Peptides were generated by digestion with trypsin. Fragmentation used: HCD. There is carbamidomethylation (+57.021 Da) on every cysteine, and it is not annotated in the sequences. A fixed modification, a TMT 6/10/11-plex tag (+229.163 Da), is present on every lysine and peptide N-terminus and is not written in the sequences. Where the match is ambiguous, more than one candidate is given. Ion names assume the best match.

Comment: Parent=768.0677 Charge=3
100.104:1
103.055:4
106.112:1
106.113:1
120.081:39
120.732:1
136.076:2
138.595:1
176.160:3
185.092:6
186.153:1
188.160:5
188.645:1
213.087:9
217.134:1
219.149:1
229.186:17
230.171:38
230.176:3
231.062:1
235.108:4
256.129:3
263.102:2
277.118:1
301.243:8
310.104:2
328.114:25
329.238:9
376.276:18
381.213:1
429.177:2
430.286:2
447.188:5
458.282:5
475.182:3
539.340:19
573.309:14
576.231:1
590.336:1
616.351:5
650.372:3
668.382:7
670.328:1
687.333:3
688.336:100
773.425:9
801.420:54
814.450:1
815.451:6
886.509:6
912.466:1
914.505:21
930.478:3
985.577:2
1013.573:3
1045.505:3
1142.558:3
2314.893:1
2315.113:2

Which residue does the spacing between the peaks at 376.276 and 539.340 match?
A residue mass of 163.063, that of tyrosine (Y), matches the observed gap of 163.064.

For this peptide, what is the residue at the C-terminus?
Lysine, K.

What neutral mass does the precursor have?
M = (m/z − 1.00728) × 3 = 2301.181 Da.

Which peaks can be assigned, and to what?
ion	m/z
y1 +K	376.276
y2 +Y	539.340
y3 +E	668.382
y4 +F	815.451
y5 +D	930.478
y6 +D	1045.505
y7 +P	1142.558
b1 +V	329.238
b2 +E	458.282
b3 +D	573.309
b4 +D	688.336
b5 +L	801.420
b6 +I	914.505
b7 +V	1013.573
y3-H2O	650.372
y5-H2O	912.466
b4-H2O	670.328
a1	301.243
a2	430.286
a5	773.425
a6	886.509
a7	985.577
internal PD-CO	185.092
internal PD	213.087
internal DD	231.062
internal DF-CO	235.108
internal DF	263.102
internal FE	277.118
internal PDD	328.114
internal FPDD	475.182
F immonium	120.081
Y immonium	136.076
intact tag	230.171

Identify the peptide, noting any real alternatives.
1) VEDDLIVFPDDFEYK [0.99]

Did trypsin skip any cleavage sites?
None.

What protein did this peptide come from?
Proteasomal ubiquitin receptor ADRM1 homolog (Rpn13, Q7K2G1), residues 63 to 77.

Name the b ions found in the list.
b1, b2, b3, b4, b5, b6 and b7.